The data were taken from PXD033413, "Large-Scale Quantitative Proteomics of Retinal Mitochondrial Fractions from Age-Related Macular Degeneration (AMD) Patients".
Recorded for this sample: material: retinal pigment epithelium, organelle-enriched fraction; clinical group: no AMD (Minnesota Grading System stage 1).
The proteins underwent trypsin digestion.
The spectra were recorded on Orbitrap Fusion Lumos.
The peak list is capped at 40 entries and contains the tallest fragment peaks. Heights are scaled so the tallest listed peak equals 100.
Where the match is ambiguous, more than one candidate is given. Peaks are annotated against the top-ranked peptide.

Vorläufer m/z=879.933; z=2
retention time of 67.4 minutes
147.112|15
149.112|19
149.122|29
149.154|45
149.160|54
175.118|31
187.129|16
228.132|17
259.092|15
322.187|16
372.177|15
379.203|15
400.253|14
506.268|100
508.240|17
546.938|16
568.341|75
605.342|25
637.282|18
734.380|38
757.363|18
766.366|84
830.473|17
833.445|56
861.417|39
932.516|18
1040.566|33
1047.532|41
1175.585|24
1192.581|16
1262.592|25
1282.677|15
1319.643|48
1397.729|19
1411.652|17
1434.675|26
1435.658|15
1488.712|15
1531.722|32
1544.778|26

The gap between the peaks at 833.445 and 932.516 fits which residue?
Peak-to-peak difference 99.071; matches valine (V), residue mass 99.068.

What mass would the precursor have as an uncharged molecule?
(m/z − 1.00728) × 2 = 1757.851 Da.

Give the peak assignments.
175.118 -> y1, 228.132 -> b2, 506.268 -> y4, 605.342 -> y5, 734.380 -> y6, 757.363 -> y14-H2O²⁺, 766.366 -> y14²⁺, 833.445 -> y7, 932.516 -> y8, 1047.532 -> y9, 1175.585 -> y10, 1319.643 -> y12, 1434.675 -> y13, 1531.722 -> y14

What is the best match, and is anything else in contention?
INPDGSQS(+27.99)VVEVPYAR
Estimated probability: 90%